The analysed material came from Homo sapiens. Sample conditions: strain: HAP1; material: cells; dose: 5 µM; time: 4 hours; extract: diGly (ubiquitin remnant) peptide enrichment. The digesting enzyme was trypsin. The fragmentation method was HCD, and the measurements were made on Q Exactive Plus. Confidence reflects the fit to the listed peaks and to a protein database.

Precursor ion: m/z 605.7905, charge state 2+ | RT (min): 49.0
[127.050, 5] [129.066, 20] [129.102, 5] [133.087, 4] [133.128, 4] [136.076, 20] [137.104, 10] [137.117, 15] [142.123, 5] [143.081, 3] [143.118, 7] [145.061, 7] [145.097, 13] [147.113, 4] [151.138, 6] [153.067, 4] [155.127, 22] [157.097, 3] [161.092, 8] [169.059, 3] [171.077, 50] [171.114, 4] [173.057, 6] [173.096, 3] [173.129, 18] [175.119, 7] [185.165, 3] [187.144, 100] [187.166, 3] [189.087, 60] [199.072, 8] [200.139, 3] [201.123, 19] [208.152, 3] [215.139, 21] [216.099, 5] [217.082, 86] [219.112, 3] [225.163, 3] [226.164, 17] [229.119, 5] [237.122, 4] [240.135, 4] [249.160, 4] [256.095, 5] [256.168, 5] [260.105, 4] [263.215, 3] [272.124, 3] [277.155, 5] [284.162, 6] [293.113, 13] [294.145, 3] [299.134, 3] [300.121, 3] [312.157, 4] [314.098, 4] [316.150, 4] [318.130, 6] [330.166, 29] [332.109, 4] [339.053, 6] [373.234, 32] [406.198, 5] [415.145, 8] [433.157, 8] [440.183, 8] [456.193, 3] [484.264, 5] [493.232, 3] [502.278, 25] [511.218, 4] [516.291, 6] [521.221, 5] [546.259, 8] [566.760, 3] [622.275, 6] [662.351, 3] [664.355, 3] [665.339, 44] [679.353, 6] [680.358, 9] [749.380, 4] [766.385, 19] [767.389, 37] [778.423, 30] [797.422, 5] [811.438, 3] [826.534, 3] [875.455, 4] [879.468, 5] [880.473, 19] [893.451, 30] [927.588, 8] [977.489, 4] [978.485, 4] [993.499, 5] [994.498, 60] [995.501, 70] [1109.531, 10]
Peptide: TDTDLYEFAK(+8), high, 99%
Formula: C48[13C]6H79N9[15N]2O20
Calculated monoisotopic mass: 1209.5645 Da
Backbone bonds with an ion: 9 of 9
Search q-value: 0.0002
Protein match: Peptidylprolyl isomerase domain and WD repeat-containing protein 1 (PPWD1, Q96BP3)
Location: 269-278
Taxon: Homo sapiens
Precursor neutral mass: 1209.566 Da
Annotated peaks:
- 217.082: b2+
- 995.501: y8+ isotope
- 189.087: a2+
- 994.498: y8+
- 665.339: y5+
- 373.234: y3+
- 778.423: y6+
- 893.451: y7+
- 330.166: TDL internal
- 502.278: y4+
- 155.127: y1+
- 136.076: Y immonium
- 226.164: y2+
- 137.117: y1-H2O+
- 1109.531: y9+
- 433.157: b4+
- 546.259: y9-H2O++
- 199.072: b2-H2O+
- 415.145: b4-H2O+
- 440.183: YEF internal
- 318.130: b3+
- 484.264: y4-H2O+
- 406.198: LYE internal
- 511.218: YEFA internal
- 312.157: TDL-H2O internal
- 314.098: DTD-H2O internal
- 332.109: DTD internal
- 493.232: TDLY internal
- 208.152: y2-H2O+
- 300.121: b3-H2O+